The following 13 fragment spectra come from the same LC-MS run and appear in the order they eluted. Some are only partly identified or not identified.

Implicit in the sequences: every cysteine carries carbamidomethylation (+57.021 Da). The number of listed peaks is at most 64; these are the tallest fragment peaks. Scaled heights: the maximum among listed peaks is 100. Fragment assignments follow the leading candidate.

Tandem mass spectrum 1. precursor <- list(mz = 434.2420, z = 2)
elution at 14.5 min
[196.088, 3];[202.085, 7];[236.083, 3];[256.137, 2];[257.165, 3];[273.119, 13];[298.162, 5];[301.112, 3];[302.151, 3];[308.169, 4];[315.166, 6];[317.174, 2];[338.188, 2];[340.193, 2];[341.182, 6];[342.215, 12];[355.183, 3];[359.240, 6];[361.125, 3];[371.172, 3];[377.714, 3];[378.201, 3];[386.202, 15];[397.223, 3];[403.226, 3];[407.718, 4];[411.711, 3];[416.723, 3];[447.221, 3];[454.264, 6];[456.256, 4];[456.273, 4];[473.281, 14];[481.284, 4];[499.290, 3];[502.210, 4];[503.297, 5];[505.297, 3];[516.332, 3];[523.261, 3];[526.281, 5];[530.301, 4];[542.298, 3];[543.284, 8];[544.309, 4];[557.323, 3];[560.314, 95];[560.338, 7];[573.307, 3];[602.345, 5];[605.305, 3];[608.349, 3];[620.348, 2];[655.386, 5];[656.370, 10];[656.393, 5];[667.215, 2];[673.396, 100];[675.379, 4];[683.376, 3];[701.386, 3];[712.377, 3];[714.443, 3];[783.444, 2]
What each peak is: 359.240 [y3+]; 473.281 [y4+]; 560.314 [y5+]; 673.396 [y6+]; 308.169 [b3+]; 342.215 [y3-NH3+]; 456.256 [y4-NH3+]; 542.298 [y5-H2O+]; 543.284 [y5-NH3+]; 655.386 [y6-H2O+]; 656.370 [y6-NH3+]; 397.223 [y7-NH3++]; 273.119 [internal SNA]; 315.166 [internal ISN]; 386.202 [internal ISNA]
Putative peptide: GHISNAIR
Assignment confidence: 98%
Alternatives: n/a
Explained intensity: 64%
Taxon: Escherichia coli
Neutral mass: 866.469 Da

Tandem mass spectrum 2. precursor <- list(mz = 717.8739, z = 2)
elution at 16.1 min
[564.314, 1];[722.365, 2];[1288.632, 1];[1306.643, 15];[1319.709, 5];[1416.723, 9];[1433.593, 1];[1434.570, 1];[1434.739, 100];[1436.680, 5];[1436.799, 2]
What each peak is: 564.314 [y4+]; 1319.709 [y12+]; 1288.632 [b12+]; 1434.739 [precursor+]
Putative peptide: DVATGGRVDRFNK
Assignment confidence: 90%
Alternatives: n/a
Explained intensity: 75%
Taxon: Escherichia coli
Neutral mass: 1433.733 Da

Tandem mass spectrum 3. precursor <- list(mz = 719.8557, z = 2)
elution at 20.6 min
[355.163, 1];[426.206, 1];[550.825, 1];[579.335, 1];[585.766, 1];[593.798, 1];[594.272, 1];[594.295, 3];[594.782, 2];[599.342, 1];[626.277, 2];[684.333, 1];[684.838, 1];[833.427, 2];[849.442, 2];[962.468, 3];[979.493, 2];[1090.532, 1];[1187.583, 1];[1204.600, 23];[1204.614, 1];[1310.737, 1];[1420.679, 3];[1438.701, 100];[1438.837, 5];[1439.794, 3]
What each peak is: 579.335 [y4+]; 979.493 [y8+]; 1204.600 [y10+]; 684.333 [y11++]; 833.427 [y7-NH3+]; 962.468 [y8-NH3+]; 1090.532 [y9-NH3+]; 1187.583 [y10-NH3+]; 593.798 [y10-H2O++]; 594.295 [y10-NH3++]; 1438.701 [precursor+]; 355.163 [internal PQE]; 626.277 [internal PQEAAE]; 684.838 [y11++ iso1]
Putative peptide: AYPQEAAEFTRR
Assignment confidence: 90%
Alternatives: n/a
Explained intensity: 86%
Taxon: Escherichia coli
Neutral mass: 1437.697 Da

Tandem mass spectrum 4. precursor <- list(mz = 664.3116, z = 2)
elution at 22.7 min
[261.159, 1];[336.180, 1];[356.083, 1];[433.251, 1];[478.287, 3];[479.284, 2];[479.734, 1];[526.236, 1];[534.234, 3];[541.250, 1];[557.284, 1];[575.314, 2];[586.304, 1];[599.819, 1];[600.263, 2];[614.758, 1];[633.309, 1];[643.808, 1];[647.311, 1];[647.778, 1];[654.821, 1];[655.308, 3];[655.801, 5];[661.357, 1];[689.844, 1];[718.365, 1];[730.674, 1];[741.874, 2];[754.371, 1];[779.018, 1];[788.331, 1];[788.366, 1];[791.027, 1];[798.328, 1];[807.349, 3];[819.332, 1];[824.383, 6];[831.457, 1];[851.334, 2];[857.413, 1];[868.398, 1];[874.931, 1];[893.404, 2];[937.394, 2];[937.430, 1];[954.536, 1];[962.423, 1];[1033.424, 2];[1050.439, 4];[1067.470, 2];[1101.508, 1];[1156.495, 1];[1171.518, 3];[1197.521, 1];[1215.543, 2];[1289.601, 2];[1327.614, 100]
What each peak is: 478.287 [y3+]; 824.383 [y6+]; 1067.470 [y8+]; 534.234 [y8++]; 261.159 [b2+]; 807.349 [y6-NH3+]; 1050.439 [y8-NH3+]; 1197.521 [y9-NH3+]; 655.308 [precursor-H2O++]; 655.801 [precursor-NH3++]; 1327.614 [precursor+]
Putative peptide: LFNECADFRR
Assignment confidence: 90%
Alternatives: n/a
Explained intensity: 68%
Taxon: Escherichia coli
Neutral mass: 1326.609 Da

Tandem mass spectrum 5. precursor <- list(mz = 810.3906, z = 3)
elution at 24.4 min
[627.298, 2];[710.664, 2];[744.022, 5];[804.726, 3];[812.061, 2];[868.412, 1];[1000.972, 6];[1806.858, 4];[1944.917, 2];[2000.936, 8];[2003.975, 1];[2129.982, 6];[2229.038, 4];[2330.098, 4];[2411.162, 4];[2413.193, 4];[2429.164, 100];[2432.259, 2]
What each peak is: 868.412 [y15++]; 1806.858 [y16+]; 2000.936 [y18+]; 1000.972 [y18++]; 2129.982 [y19+]; 710.664 [y19+++]; 2229.038 [y20+]; 2330.098 [y21+]; 2429.164 [precursor+]
Putative peptide: VTVEGHADERGTPEYNISLGER
Assignment confidence: 90%
Alternatives: n/a
Explained intensity: 85%
Taxon: Escherichia coli
Neutral mass: 2428.150 Da

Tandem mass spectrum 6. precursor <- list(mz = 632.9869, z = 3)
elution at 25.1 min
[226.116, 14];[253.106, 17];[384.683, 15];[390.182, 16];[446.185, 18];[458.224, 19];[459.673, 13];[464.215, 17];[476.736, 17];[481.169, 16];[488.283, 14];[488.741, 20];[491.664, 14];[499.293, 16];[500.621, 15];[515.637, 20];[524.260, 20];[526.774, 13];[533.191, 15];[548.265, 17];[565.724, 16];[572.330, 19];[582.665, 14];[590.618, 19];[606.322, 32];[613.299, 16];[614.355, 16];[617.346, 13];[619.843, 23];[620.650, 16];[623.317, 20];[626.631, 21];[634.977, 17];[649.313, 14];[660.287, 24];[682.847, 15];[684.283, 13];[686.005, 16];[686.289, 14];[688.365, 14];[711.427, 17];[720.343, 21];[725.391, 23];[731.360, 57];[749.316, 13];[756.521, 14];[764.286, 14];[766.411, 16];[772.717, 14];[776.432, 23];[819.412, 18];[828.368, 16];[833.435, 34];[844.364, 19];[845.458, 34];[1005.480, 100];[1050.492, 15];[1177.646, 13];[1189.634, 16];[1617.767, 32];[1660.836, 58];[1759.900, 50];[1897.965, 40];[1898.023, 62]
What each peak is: 649.313 [y6+]; 720.343 [y7+]; 833.435 [y8+]; 1189.634 [y11+]; 1660.836 [y16+]; 1759.900 [y17+]; 446.185 [y4-H2O+]; 524.260 [b10-NH3++]
Putative peptide: HVGGDELDKLLAGKDSDK
Assignment confidence: 90%
Alternatives: n/a
Explained intensity: 17%
Taxon: Escherichia coli
Neutral mass: 1895.939 Da

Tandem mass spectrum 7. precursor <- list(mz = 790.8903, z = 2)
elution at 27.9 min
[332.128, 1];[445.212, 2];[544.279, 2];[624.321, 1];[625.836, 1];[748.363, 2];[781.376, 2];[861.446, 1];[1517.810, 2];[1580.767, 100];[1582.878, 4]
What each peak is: 332.128 [b3+]; 445.212 [b4+]; 544.279 [b5+]; 1580.767 [precursor+]
Putative peptide: AMEIVYDEADLRR
Assignment confidence: 90%
Alternatives: n/a
Explained intensity: 89%
Taxon: Escherichia coli
Neutral mass: 1579.766 Da

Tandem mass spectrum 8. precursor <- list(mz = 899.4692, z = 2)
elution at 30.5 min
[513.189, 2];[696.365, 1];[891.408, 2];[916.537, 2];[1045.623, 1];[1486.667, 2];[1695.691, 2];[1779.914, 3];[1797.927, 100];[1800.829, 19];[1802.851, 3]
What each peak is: 916.537 [y8+]; 513.189 [b5+]; 1797.927 [precursor+]
Putative peptide: (-17.03)-QGNTELQQKLNTALEK
Assignment confidence: 60%
Alternatives: another sequence or form 40%
Neutral mass: 1796.924 Da

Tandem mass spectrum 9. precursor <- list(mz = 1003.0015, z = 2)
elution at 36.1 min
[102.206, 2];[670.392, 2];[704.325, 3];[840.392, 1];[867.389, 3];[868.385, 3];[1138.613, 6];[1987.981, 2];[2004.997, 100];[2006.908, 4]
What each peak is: 704.325 [b6+]; 2004.997 [precursor+]
Putative peptide: M(+15.99)LNESLLPVKCNSLNEK
Assignment confidence: 60%
Alternatives: another sequence or form 40%
Neutral mass: 2003.988 Da

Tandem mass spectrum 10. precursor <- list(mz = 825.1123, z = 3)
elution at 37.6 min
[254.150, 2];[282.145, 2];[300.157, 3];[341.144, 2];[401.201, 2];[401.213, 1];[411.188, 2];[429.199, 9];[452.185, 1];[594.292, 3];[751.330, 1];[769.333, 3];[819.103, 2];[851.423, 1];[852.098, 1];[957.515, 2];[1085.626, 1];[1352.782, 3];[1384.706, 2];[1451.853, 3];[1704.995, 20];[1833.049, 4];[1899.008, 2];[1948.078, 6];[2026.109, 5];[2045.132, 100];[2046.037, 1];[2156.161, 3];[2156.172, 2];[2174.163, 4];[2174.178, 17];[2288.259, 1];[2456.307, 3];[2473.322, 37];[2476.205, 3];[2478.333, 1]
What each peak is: 1085.626 [y9+]; 1352.782 [y12+]; 1451.853 [y13+]; 1704.995 [y16+]; 1833.049 [y17+]; 1948.078 [y18+]; 2045.132 [y19+]; 2174.178 [y20+]; 300.157 [b3+]; 429.199 [b4+]; 769.333 [b7+]; 2156.172 [y20-H2O+]; 282.145 [b3-H2O+]; 411.188 [b4-H2O+]; 751.330 [b7-H2O+]; 401.201 [a4+]; 819.103 [precursor-H2O+++]; 2473.322 [precursor+]; 254.150 [internal PGV]; 341.144 [internal PDQ]
Putative peptide: EGIEPDQPGVVGPIKQIEALQQK
Assignment confidence: 90%
Alternatives: n/a
Explained intensity: 87%
Taxon: Escherichia coli
Neutral mass: 2472.315 Da

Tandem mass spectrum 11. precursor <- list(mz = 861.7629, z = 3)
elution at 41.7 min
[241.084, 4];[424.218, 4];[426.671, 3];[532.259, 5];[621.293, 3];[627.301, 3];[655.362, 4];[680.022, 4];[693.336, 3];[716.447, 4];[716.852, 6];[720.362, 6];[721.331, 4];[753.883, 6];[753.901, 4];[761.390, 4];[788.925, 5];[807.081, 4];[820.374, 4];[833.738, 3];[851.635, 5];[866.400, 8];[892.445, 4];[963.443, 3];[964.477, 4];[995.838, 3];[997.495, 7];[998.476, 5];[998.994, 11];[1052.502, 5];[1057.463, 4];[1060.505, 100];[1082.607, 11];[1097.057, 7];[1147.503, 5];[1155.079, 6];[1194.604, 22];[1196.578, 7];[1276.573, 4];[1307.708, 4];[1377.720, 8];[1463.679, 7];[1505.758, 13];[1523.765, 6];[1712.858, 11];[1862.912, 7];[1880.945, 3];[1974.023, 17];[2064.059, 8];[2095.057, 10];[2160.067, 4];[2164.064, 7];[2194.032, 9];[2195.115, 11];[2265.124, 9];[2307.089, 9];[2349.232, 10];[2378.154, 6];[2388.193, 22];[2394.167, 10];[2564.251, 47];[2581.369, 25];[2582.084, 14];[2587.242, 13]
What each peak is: 866.400 [y7+]; 963.443 [y8+]; 1060.505 [y9+]; 1276.573 [y11+]; 2160.067 [y19+]; 2307.089 [y20+]; 424.218 [b3+]; 1194.604 [b10+]; 1307.708 [b11+]; 1523.765 [b13+]; 532.259 [b9-H2O++]; 1377.720 [b12-NH3+]; 1505.758 [b13-H2O+]; 753.883 [b13-NH3++]; 1196.578 [b21-NH3++]
Putative peptide: YLFIDRDGTLISEPPSDFQVDR
Assignment confidence: 90%
Alternatives: n/a
Explained intensity: 34%
Taxon: Escherichia coli
Neutral mass: 2582.267 Da

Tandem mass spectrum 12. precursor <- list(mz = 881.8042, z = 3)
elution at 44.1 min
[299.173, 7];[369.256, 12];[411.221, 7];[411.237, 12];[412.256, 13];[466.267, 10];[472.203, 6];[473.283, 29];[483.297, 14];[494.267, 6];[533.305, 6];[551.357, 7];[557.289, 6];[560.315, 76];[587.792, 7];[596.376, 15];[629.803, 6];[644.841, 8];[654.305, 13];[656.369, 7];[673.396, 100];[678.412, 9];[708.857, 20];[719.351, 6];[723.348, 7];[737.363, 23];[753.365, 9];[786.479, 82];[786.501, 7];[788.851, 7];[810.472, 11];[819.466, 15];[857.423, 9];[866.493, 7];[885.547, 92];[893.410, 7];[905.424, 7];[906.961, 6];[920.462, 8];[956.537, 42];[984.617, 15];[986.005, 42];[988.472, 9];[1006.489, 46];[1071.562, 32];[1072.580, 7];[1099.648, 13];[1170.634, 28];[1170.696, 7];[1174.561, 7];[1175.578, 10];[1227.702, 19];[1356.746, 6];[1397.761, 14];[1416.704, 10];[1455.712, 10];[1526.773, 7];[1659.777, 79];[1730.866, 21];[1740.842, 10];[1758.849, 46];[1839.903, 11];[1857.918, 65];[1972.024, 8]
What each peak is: 473.283 [y5+]; 560.315 [y6+]; 673.396 [y7+]; 786.479 [y8+]; 885.547 [y9+]; 984.617 [y10+]; 1099.648 [y11+]; 1170.696 [y12+]; 1227.702 [y13+]; 1356.746 [y14+]; 819.466 [y17++]; 533.305 [b5+]; 905.424 [b9+]; 1006.489 [b10+]; 1174.561 [b12+]; 587.792 [b12++]; 1416.704 [b14+]; 708.857 [b14++]; 737.363 [b15++]; 1659.777 [b17+]; 1758.849 [b18+]; 1857.918 [b19+]; 986.005 [b20++]; 656.369 [y7-NH3+]; 810.472 [y17-H2O++]; 988.472 [b10-H2O+]; 1455.712 [b15-H2O+]; 1740.842 [b18-H2O+]; 1839.903 [b19-H2O+]; 920.462 [b19-H2O++]; 1730.866 [a18+]; 299.173 [internal AGVA]; 411.221 [internal PALE]
Putative peptide: IKGFSGEDATPALEGADVVLISAGVAR
Assignment confidence: 99%
Alternatives: n/a
Explained intensity: 72%
Taxon: Escherichia coli
Neutral mass: 2642.391 Da

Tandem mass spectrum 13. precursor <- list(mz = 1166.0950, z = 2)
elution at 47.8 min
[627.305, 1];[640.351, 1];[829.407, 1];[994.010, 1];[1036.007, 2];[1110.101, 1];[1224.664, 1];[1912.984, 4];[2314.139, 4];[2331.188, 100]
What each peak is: 640.351 [y5+]; 1224.664 [y11+]; 1912.984 [y17+]; 1036.007 [y19++]; 627.305 [b6-H2O+]; 2331.188 [precursor+]
Putative peptide: FLSAPEAVEYGLVDSILTHRN
Assignment confidence: 60%
Alternatives: another sequence or form 40%
Neutral mass: 2330.175 Da

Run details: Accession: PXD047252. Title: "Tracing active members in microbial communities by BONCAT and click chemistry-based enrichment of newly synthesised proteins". The study covers Saccharomyces cerevisiae and Escherichia coli str. K-12 substr. W3110. Digestion of the proteins employed trypsin. Note that the instrument was Bruker Daltonics timsTOF series.